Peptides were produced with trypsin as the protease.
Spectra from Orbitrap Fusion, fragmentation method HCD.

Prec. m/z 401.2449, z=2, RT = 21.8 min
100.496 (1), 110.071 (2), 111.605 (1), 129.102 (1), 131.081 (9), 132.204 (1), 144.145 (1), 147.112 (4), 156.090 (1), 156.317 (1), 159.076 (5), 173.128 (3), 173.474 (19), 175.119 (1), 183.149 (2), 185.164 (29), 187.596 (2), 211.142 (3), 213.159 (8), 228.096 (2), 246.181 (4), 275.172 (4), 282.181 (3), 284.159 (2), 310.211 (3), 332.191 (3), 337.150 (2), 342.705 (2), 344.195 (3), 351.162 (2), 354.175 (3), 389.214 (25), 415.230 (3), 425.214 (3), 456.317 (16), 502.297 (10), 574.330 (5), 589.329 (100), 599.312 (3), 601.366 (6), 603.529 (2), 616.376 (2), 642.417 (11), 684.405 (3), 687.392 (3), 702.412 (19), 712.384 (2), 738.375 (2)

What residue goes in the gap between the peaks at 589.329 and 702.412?
Subtraction gives 113.083, which matches the residue mass of leucine or isoleucine (L/I) (113.084).

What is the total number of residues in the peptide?
Residue count: 9.

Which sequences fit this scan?
VLSIGGGAK, 99%

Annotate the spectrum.
589.329: y7 | 185.164: a2 | 389.214: y5 | 702.412: y8 | 502.297: y6 | 213.159: b2 | 147.112: y1 | 275.172: y3 | 684.405: y8-H2O | 282.181: b3-H2O | 332.191: y4 | 342.705: y8-H2O++ | 129.102: y1-H2O